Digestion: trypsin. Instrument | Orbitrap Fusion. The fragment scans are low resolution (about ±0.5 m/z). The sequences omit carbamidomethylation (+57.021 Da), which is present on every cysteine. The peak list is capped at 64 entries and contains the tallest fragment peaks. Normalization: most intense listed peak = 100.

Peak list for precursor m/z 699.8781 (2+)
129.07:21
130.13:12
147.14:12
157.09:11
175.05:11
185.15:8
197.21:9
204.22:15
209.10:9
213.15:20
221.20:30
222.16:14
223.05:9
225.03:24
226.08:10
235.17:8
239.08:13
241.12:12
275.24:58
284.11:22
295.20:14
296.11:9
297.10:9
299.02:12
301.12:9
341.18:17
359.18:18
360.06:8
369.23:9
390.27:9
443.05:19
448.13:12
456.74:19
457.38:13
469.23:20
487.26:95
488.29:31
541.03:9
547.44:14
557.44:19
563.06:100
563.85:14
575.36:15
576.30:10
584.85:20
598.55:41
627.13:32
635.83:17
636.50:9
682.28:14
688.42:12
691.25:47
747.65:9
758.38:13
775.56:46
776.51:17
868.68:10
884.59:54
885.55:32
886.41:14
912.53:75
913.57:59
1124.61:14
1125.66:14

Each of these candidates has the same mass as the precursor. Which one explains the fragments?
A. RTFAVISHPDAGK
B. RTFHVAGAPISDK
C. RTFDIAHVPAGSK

A; RTFAVISHPDAGK. Matched fragment ions of the b and y series: 14 for A, 4 for B and 2 for C.

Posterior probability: 0.99
Annotated peaks:
* 129.07 = a1+ or y1-H2O+
* 147.14 = y1+
* 204.22 = y2+
* 241.12 = b2-NH3+
* 275.24 = y3+
* 390.27 = y4+
* 469.23 = y5-H2O+
* 487.26 = y5+
* 488.29 = y5+ iso1
* 547.44 = a5+
* 557.44 = b5-H2O+
* 563.06 = b10++
* 575.36 = b5+
* 598.55 = b11++
* 627.13 = b12++
* 688.42 = b6+
* 691.25 = parent-H2O++
* 758.38 = b7-NH3+
* 775.56 = b7+
* 776.51 = b7+ iso1
* 912.53 = b8+
* 1124.61 = b10+